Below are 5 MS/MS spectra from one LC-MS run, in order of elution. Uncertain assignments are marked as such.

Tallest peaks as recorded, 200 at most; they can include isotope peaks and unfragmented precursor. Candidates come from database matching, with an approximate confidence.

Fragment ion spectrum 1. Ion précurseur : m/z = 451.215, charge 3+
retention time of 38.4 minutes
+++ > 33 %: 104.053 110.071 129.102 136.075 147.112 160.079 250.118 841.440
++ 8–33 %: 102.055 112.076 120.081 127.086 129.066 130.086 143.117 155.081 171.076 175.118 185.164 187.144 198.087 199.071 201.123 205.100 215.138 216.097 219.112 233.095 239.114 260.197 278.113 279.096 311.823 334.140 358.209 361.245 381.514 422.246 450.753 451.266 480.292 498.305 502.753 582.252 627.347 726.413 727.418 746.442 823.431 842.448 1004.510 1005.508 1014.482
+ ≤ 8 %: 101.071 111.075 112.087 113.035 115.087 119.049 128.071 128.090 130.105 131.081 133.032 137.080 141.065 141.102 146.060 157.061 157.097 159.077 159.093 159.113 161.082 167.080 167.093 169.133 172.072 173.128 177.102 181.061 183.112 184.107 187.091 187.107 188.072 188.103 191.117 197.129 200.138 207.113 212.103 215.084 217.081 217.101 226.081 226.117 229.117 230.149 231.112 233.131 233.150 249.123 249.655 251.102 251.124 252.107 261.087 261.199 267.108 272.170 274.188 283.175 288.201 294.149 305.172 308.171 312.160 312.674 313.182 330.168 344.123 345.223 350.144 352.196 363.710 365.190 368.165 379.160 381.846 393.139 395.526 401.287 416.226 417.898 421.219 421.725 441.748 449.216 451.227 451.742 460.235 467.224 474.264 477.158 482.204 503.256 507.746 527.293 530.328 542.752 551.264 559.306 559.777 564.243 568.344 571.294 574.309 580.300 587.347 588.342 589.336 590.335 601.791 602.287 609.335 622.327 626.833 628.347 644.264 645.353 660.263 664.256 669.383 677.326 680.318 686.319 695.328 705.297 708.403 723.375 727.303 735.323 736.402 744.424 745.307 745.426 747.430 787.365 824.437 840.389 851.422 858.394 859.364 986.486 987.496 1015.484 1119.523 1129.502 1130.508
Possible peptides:
1) MTNYDVEHTIK via the M+1 peak (90%)
Modified residues: none; Protein: Annexin A6 (ANXA6, P08133); Organism: Homo sapiens
Labelled peaks: 102.055 [imm. E]; 104.053 [imm. M]; 110.071 [imm. H]; 111.075 [imm. H M+1]; 129.102 [y1-H2O]; 130.086 [y1-NH3]; 130.105 [y1-H2O M+1]; 136.075 [imm. Y]; 137.080 [imm. Y M+1]; 147.112 [y1]; 187.144 [int. TI-CO]; 188.103 [int. TN-CO]; 197.129 [int. TI-H2O]; 198.087 [int. TN-H2O]; 201.123 [int. VE-CO]; 205.100 [a2]; 215.084 [b2-H2O]; 215.138 [int. TI]; 216.097 [int. TN]; 217.101 [int. TN M+1]; 229.117 [int. VE]; 233.095 [b2]; 239.114 [int. HT]; 249.655 [y4 2+]; 250.118 [int. NY-CO]; 251.102 [int. YD-CO]; 251.124 [int. NY-CO M+1]; 252.107 [int. YD-CO M+1]; 260.197 [y2]; 261.199 [y2 M+1]; 267.108 [int. EH]; 278.113 [int. NY]; 279.096 [int. YD]; 305.172 [y5-H2O 2+]; 352.196 [int. HTI]; 361.245 [y3]; 363.710 [y6 2+]; 379.160 [int. TNY]; 393.139 [int. NYD]; 421.219 [y7 2+]; 421.725 [y7 2+ M+1]; 467.224 [int. VEHT]; 480.292 [y4-H2O]; 498.305 [y4]; 502.753 [y8 2+]; 503.256 [y8 2+ M+1]; 551.264 [y9-NH3 2+]; 559.777 [y9 2+]; 601.791 [y10-NH3 2+]; 602.287 [y10-NH3 2+ M+1]; 609.335 [y5-H2O]; 627.347 [y5]; 628.347 [y5 M+1]; 708.403 [y6-H2O]; 726.413 [y6]; 727.418 [y6 M+1]; 823.431 [y7-H2O]; 824.437 [y7-H2O M+1]; 841.440 [y7]; 842.448 [y7 M+1]; 986.486 [y8-H2O]; 987.496 [y8-H2O M+1]; 1004.510 [y8]; 1005.508 [y8 M+1]

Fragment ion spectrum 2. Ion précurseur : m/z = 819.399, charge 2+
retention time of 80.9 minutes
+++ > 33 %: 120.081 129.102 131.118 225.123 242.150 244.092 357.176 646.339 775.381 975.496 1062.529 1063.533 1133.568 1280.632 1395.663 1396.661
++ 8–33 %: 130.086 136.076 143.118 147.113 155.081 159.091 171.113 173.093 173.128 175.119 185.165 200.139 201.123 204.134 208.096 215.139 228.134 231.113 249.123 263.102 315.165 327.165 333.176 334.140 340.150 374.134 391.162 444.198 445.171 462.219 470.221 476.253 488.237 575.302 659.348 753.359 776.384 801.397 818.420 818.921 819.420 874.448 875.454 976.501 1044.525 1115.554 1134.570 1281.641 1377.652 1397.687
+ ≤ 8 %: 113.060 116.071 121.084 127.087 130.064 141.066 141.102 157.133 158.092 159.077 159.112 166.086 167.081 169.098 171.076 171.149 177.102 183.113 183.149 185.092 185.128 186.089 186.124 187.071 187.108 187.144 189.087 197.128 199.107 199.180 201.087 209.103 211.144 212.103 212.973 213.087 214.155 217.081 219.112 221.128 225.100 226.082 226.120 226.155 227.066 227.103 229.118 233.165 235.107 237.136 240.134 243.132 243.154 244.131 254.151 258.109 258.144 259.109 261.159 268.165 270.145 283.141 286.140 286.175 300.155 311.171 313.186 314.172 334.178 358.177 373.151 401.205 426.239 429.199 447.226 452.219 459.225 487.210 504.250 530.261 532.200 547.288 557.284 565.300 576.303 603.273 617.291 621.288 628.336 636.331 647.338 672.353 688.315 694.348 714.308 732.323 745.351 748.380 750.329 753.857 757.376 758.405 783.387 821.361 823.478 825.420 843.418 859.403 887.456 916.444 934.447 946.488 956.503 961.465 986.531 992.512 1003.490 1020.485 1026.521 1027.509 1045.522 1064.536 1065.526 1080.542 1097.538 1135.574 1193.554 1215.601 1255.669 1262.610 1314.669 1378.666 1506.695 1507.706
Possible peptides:
1) LQDFASTVEALEEGK via the M+1 peak (90%)
Modified residues: none; Protein: Myosin-11 (MYH11, P35749); Organism: Homo sapiens
Labelled peaks: 120.081 [imm. F]; 121.084 [imm. F M+1]; 129.102 [y1-H2O]; 130.086 [y1-NH3]; 141.066 [int. AS-H2O]; 147.113 [y1]; 157.133 [int. AL-CO]; 159.077 [int. AS]; 171.076 [int. ST-H2O]; 173.093 [int. EA-CO]; 173.128 [int. TV-CO]; 183.113 [int. TV-H2O]; 185.128 [int. AL]; 186.124 [y2-H2O]; 187.071 [int. EG]; 187.108 [y2-NH3]; 189.087 [int. ST]; 201.087 [int. EA]; 201.123 [int. TV]; 204.134 [y2]; 214.155 [a2]; 215.139 [int. LE-CO]; 219.112 [int. FA]; 225.123 [b2-NH3]; 229.118 [int. VE]; 235.107 [int. DF-CO]; 242.150 [b2]; 243.132 [int. LE]; 243.154 [b2 M+1]; 244.092 [int. QD]; 263.102 [int. DF]; 300.155 [int. VEA]; 314.172 [int. EAL]; 315.165 [y3-H2O]; 333.176 [y3]; 334.140 [int. DFA]; 334.178 [y3 M+1]; 340.150 [b3-NH3]; 357.176 [b3]; 358.177 [b3 M+1]; 391.162 [int. QDF]; 401.205 [int. TVEA]; 429.199 [int. LEEG]; 462.219 [y4]; 504.250 [b4]; 575.302 [y5]; 576.303 [y5 M+1]; 646.339 [y6]; 647.338 [y6 M+1]; 745.351 [b7-H2O]; 753.359 [y14-H2O 2+]; 753.857 [y14-H2O 2+ M+1]; 757.376 [y7-H2O]; 775.381 [y7]; 776.384 [y7 M+1]; 874.448 [y8]; 875.454 [y8 M+1]; 975.496 [y9]; 976.501 [y9 M+1]; 1044.525 [y10-H2O]; 1045.522 [y10-H2O M+1]; 1115.554 [y11-H2O]; 1133.568 [y11]; 1134.570 [y11 M+1]; 1135.574 [y11 M+2]; 1280.632 [y12]; 1281.641 [y12 M+1]; 1377.652 [y13-H2O]; 1378.666 [y13-H2O M+1]; 1395.663 [y13]; 1396.661 [y13 M+1]; 1506.695 [y14-NH3]; 1507.706 [y14-NH3 M+1]

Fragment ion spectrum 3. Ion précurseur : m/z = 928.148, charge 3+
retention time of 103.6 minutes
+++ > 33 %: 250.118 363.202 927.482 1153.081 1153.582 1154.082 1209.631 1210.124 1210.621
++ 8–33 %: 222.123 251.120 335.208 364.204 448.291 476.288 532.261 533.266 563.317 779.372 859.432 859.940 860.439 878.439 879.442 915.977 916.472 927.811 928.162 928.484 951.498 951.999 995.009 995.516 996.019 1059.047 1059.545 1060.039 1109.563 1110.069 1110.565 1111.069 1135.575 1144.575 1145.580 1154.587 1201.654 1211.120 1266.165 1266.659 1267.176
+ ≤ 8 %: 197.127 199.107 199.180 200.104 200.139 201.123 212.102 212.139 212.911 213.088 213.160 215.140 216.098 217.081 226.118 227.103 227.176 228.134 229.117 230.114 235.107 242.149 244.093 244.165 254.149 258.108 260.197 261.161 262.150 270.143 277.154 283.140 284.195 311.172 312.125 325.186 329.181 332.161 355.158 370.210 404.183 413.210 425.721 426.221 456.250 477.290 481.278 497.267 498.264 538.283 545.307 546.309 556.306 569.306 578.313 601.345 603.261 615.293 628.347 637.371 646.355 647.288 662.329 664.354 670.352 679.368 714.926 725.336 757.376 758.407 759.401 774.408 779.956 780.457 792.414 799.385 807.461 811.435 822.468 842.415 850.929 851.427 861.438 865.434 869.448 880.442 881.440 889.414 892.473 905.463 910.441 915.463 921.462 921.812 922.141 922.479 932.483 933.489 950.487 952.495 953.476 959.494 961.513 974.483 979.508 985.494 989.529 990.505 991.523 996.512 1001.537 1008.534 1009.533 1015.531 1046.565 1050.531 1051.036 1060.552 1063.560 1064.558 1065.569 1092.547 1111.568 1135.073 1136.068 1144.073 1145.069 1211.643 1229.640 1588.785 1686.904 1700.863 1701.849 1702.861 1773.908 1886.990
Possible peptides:
1) IHLISTQSAIPYALRVELEDWNGR via the M+1 peak (90%)
Modified residues: none; Protein: Fibrinogen gamma chain (FGG, P02679); Organism: Homo sapiens
Labelled peaks: 199.180 [int. LI-CO]; 201.123 [int. IS]; 212.102 [int. TQ-H2O]; 216.098 [int. QS]; 227.176 [int. LI]; 229.117 [int. VE]; 230.114 [int. TQ]; 235.107 [int. YA]; 332.161 [int. PYA]; 532.261 [y4]; 533.266 [y4 M+1]; 601.345 [int. PYALR]; 647.288 [y5]; 850.929 [y14-NH3 2+]; 851.427 [y14-NH3 2+ M+1]; 859.432 [y14 2+]; 859.940 [y14 2+ M+1]; 860.439 [y14 2+ M+2]; 889.414 [y7]; 915.977 [y15 2+]; 916.472 [y15 2+ M+1]; 951.498 [y16 2+]; 951.999 [y16 2+ M+1]; 952.495 [y16 2+ M+2]; 995.009 [y17 2+]; 995.516 [y17 2+ M+1]; 996.019 [y17 2+ M+2]; 996.512 [y17 2+ M+3]; 1050.531 [y18-NH3 2+]; 1051.036 [y18-NH3 2+ M+1]; 1059.047 [y18 2+]; 1059.545 [y18 2+ M+1]; 1060.039 [y18 2+ M+2]; 1109.563 [y19 2+]; 1110.069 [y19 2+ M+1]; 1110.565 [y19 2+ M+2]; 1111.069 [y19 2+ M+3]; 1144.073 [y20-H2O 2+]; 1144.575 [y20-NH3 2+]; 1145.069 [y20-NH3 2+ M+1]; 1145.580 [y20-NH3 2+ M+2]; 1153.081 [y20 2+]; 1153.582 [y20 2+ M+1]; 1154.082 [y20 2+ M+2]; 1154.587 [y20 2+ M+3]; 1209.631 [y21 2+]; 1210.124 [y21 2+ M+1]; 1210.621 [y21 2+ M+2]; 1211.120 [y21 2+ M+3]; 1266.165 [y22 2+]; 1266.659 [y22 2+ M+1]

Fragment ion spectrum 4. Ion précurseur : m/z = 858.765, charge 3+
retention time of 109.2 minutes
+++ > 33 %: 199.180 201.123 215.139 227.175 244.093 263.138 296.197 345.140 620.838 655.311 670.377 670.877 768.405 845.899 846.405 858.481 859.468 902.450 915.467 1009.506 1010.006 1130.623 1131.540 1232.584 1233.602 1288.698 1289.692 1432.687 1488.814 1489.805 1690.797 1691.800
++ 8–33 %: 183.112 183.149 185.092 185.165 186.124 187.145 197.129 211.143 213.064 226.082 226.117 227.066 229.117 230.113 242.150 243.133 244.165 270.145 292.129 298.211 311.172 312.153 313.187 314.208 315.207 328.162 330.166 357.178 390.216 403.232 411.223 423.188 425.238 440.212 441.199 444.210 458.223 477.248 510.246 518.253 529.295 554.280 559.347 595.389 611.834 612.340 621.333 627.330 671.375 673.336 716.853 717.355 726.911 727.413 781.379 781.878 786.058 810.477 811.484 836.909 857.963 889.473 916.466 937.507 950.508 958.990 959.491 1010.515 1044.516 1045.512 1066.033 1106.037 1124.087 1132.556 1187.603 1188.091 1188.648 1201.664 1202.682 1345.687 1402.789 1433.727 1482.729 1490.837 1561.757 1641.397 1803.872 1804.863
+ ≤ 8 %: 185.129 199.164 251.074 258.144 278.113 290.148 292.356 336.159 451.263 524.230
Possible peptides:
1) VTQ[+0.9840]NLTLIEESLTSEFIHDIDR (70%)
2) VTQN[+0.9840]LTLIEESLTSEFIHDIDR (25%)
Too few site-determining ions to place the modification firmly.
Protein: Pigment epithelium-derived factor (SERPINF1, P36955); Organism: Homo sapiens
Labelled peaks for the first candidate: 183.112 [b2-H2O]; 187.145 [int. LT-CO]; 197.129 [int. LT-H2O]; 199.180 [int. LI-CO]; 201.123 [b2]; 215.139 [int. LT]; 227.175 [int. LI]; 229.117 [int. DI]; 243.133 [int. IE]; 244.093 [int. Q[+0.9840]N]; 290.148 [y2]; 312.153 [b3-H2O]; 328.162 [y5 2+]; 330.166 [b3]; 345.140 [int. TQ[+0.9840]N]; 357.178 [int. Q[+0.9840]NL]; 403.232 [y3]; 444.210 [b4]; 458.223 [int. TQ[+0.9840]NL]; 518.253 [y4]; 655.311 [y5]; 673.336 [y11 2+]; 716.853 [y12 2+]; 717.355 [y12 2+ M+1]; 768.405 [y6]; 781.379 [y13 2+]; 781.878 [y13 2+ M+1]; 836.909 [y14-H2O 2+]; 845.899 [y14 2+]; 846.405 [y14 2+ M+1]; 902.450 [y15 2+]; 915.467 [y7]; 916.466 [y7 M+1]; 958.990 [y16 2+]; 959.491 [y16 2+ M+1]; 1009.506 [y17 2+]; 1010.006 [y17 2+ M+1]; 1010.515 [y17 2+ M+2]; 1044.516 [y8]; 1045.512 [y8 M+1]; 1066.033 [y18 2+]; 1131.540 [y9]; 1187.603 [y20 2+]; 1232.584 [y10]; 1345.687 [y11]; 1432.687 [y12]; 1561.757 [y13]; 1690.797 [y14]; 1691.800 [y14 M+1]; 1803.872 [y15]; 1804.863 [y15 M+1]

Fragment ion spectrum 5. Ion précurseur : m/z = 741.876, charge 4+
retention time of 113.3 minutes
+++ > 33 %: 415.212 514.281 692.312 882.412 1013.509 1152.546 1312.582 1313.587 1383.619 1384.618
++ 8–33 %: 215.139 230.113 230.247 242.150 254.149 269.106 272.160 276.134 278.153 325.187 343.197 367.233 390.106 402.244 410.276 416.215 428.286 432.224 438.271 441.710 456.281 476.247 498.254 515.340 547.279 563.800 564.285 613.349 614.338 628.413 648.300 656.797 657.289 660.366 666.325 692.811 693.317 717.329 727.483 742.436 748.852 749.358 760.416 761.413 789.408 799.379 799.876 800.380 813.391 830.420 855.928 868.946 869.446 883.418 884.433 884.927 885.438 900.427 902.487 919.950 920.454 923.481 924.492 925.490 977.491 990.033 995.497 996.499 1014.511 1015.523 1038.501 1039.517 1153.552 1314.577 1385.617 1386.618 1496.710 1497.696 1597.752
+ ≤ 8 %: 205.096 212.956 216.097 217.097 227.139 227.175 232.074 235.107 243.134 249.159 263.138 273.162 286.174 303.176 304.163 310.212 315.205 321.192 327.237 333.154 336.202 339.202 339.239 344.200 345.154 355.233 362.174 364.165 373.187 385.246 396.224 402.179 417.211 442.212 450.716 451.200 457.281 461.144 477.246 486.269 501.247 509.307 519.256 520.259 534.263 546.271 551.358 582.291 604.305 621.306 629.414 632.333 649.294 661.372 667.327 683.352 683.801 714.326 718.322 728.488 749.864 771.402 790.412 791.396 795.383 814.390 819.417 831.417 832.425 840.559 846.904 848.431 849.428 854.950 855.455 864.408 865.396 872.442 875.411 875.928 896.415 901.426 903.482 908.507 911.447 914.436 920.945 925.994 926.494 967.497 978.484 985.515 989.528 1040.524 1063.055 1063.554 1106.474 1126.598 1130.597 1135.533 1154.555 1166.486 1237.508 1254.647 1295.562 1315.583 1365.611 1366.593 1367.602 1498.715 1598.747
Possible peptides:
1) VGFQSFFSLIAGLTIAC[+57.0215]NDYFVVHMK (99%)
Modified residues: carbamidomethylation on C17; Protein: Protein S100-A10 (S100A10, P60903); Organism: Homo sapiens
Labelled peaks: 205.096 [int. GF]; 215.139 [int. LT]; 216.097 [int. QS]; 217.097 [int. SF-H2O]; 227.175 [int. LI]; 232.074 [int. AC[+57.0215]]; 235.107 [int. SF]; 242.150 [int. IAG]; 254.149 [int. GLT-H2O]; 269.106 [int. HM]; 272.160 [int. GLT]; 273.162 [int. GLT M+1]; 276.134 [int. FQ]; 278.153 [y2]; 286.174 [int. TIA]; 304.163 [b3]; 333.154 [int. GFQ]; 336.202 [int. VVH]; 343.197 [int. AGLT]; 344.200 [int. AGLT M+1]; 355.233 [int. LIAG]; 385.246 [int. SLIA]; 390.106 [int. C[+57.0215]ND]; 415.212 [y3]; 416.215 [y3 M+1]; 432.224 [b4]; 461.144 [int. AC[+57.0215]ND]; 501.247 [b5-H2O]; 514.281 [y4]; 519.256 [b5]; 520.259 [b5 M+1]; 613.349 [y5]; 649.294 [b6-NH3]; 656.797 [y10 2+]; 666.325 [b6]; 667.327 [b6 M+1]; 683.801 [y11-NH3 2+]; 692.312 [y11 2+]; 692.811 [y11 2+ M+1]; 693.317 [y11 2+ M+2]; 748.852 [y12 2+]; 749.358 [y12 2+ M+1]; 749.864 [y12 2+ M+2]; 760.416 [y6]; 761.413 [y6 M+1]; 795.383 [b7-H2O]; 799.379 [y13 2+]; 799.876 [y13 2+ M+1]; 800.380 [y13 2+ M+2]; 813.391 [b7]; 814.390 [b7 M+1]; 855.928 [y14 2+]; 882.412 [b8-H2O]; 883.418 [b8-H2O M+1]; 884.433 [y15 2+]; 900.427 [b8]; 901.426 [b8 M+1]; 919.950 [y16 2+]; 920.454 [y16 2+ M+1]; 923.481 [y7]; 985.515 [a9]; 995.497 [b9-H2O]; 996.499 [b9-H2O M+1]; 1013.509 [b9]; 1014.511 [b9 M+1]; 1015.523 [b9 M+2]; 1038.501 [y8]; 1126.598 [b10]; 1135.533 [y9-NH3]; 1152.546 [y9]; 1153.552 [y9 M+1]; 1154.555 [y9 M+2]; 1254.647 [b12]; 1295.562 [y10-NH3]; 1312.582 [y10]; 1313.587 [y10 M+1]; 1365.611 [y11-H2O]; 1366.593 [y11-NH3]; 1367.602 [y11-NH3 M+1]; 1383.619 [y11]; 1384.618 [y11 M+1]; 1385.617 [y11 M+2]; 1386.618 [y11 M+3]; 1496.710 [y12]; 1597.752 [y13]; 1598.747 [y13 M+1]

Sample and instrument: The biological source of the sample is Homo sapiens. Recorded for this sample: material: lung tissue; clinical group: adjacent non-malignant lung tissue; method: nanoLC-MS/MS, Q Exactive Plus, data-dependent, label-free. Cleaved with trypsin. Acquired with HCD fragmentation.